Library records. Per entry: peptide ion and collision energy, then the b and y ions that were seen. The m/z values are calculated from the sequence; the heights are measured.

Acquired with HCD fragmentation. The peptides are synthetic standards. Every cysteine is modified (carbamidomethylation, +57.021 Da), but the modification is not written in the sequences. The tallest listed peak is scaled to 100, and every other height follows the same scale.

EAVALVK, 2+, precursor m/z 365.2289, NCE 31
[
430.302  100% y4,
246.181  70% y2,
147.113  58% y1,
359.265  40% y3,
529.371  27% y5,
201.087  7% b2,
600.408  4% y6,
265.189  4% y5^2,
300.155  2% b3,
371.193  1% b4
]

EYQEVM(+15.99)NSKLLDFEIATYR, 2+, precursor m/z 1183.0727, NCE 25
[
899.462  100% y7,
1014.485  55% b17^2,
1014.489  55% y8,
1127.573  54% y9,
1240.657  51% y10,
1466.683  40% b12,
1037.020  33% y17^2,
510.267  31% y4,
1569.827  31% y13,
858.935  28% y14^2,
908.469  27% y15^2,
550.214  26% b4,
1455.784  25% y12,
1118.551  22% y18^2,
972.990  20% y16^2,
623.351  20% y5,
1716.863  19% y14,
1351.656  19% b11,
175.119  19% y1,
439.230  19% y3,
1238.572  17% b10,
1368.752  16% y11,
649.283  16% b5,
752.394  16% y6,
338.182  13% y2,
796.318  13% b6,
997.393  11% b8,
1742.794  10% b14,
1815.931  10% y15,
910.361  9% b7,
1855.878  8% b15,
1125.488  8% b9,
421.172  8% b3
]

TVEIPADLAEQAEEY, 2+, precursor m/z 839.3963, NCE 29
[
330.166  100% b3,
201.123  50% b2,
839.451  46% b8,
182.081  33% y1,
726.367  26% b7,
443.250  26% b4,
1235.543  17% y11,
311.124  14% y2,
440.166  10% y3,
639.262  8% y5,
511.203  7% y4,
1039.531  5% b10,
1167.589  5% b11,
1238.626  3% b12,
611.340  2% b6,
768.305  2% y6,
540.303  2% b5,
1367.669  2% b13,
1348.627  1% y12
]

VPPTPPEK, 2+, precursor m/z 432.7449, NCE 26
[
383.211  100% y7^2,
668.361  62% y6,
470.261  26% y4,
197.128  19% b2,
765.414  7% y7,
334.684  7% y6^2,
571.309  2% y5,
147.113  2% y1,
373.208  1% y3,
276.155  1% y2,
395.229  1% b4,
718.377  1% b7,
286.158  1% y5^2,
294.181  1% b3,
235.634  1% y4^2
]

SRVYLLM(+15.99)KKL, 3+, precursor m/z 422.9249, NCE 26
[
619.356  100% b5,
506.272  94% b4,
535.327  50% y4,
648.411  31% y5,
568.336  19% b9^2,
343.209  17% b3,
388.292  16% y3,
732.440  15% b6,
260.197  13% y2,
324.709  11% y5^2,
132.102  11% y1,
761.495  6% y6,
879.476  5% b7,
310.182  5% b5^2,
268.167  4% y4^2,
381.251  4% y6^2,
1007.571  4% b8,
253.640  3% b4^2,
244.140  3% b2,
366.724  3% b6^2,
512.317  2% y8^2,
462.783  2% y7^2
]

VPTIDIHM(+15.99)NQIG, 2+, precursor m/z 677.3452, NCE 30
[
583.287  100% b10^2,
627.811  43% y11^2,
197.128  31% b2,
1157.562  21% y10,
298.176  18% b3,
943.430  18% y8,
519.258  17% b9^2,
639.829  16% b11^2,
1056.514  14% y9,
715.319  14% y6,
189.123  13% y2,
776.430  11% b7,
1165.567  10% b10,
526.287  10% b5,
1037.508  8% b9,
1254.615  8% y11,
828.403  7% y7,
317.182  4% y3,
462.236  4% b8^2,
578.260  4% y5,
923.466  4% b8,
411.260  4% b4,
639.371  3% b6
]

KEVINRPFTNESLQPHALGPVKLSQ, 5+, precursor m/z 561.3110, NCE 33
[
147.076  100% y1,
600.330  46% b10^2,
573.835  40% y11^2,
664.852  33% b11^2,
234.108  27% y2,
708.367  23% b12^2,
475.287  23% y4,
711.380  20% b19^3,
543.309  19% b9^2,
492.785  14% b8^2,
525.309  13% y10^2,
630.999  11% b16^3,
728.430  11% y7,
336.208  10% y6^2,
357.213  10% b3,
737.922  9% y14^2,
912.551  8% y9,
764.910  8% b13^2,
828.939  7% b14^2,
637.864  7% y12^2,
419.251  7% b7^2,
370.724  7% b6^2,
671.409  5% y6,
841.514  5% y8,
654.678  5% b17^3,
258.145  5% b2,
347.193  5% y3,
1146.663  4% y11
]